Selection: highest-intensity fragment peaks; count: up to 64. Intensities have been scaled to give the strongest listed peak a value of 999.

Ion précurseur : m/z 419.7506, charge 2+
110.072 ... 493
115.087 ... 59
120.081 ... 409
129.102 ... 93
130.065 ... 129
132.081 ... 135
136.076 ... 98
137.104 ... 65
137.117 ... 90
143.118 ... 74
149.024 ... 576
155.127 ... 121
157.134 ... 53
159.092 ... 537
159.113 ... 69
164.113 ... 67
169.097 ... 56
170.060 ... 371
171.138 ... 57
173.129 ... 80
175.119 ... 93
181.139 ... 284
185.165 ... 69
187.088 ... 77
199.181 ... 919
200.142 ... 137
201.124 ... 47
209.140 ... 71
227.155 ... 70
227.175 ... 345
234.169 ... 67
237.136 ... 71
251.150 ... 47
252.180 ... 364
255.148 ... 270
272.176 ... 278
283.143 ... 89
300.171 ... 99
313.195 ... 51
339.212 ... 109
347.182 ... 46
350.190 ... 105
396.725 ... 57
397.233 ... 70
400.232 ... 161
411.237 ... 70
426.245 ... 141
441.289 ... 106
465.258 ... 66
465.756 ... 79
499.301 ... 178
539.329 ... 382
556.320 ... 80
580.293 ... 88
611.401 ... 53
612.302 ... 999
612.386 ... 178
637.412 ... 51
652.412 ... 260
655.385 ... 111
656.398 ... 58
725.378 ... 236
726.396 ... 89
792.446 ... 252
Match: WLLSSPK[Label:13C(6)15N(2)]
Estimated probability: 0.99
Formula: C34[13C]6H63N7[15N]2O10
Calculated mass: 837.4840 Da
Error: +3.2 ppm
Cleavages seen: 6 of 6
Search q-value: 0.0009
Observed mass: 837.487 Da
Matched peaks: 155.127 [y1+] | 252.180 [y2+] | 339.212 [y3+] | 426.245 [y4+] | 539.329 [y5+] | 652.412 [y6+] | 300.171 [b2+] | 137.117 [y1-H2O+] | 234.169 [y2-H2O+] | 272.176 [a2+] | 411.237 [parent-NH3++] | 159.092 [immonium W]

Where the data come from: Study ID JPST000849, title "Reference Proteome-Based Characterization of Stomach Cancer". The sample was prepared from Homo sapiens. The sample: strain: SNU-1; material: cells; health: stomach cancer; fraction: fraction 7. Digestion was done with trypsin. How were the spectra acquired? On Q Exactive, using HCD.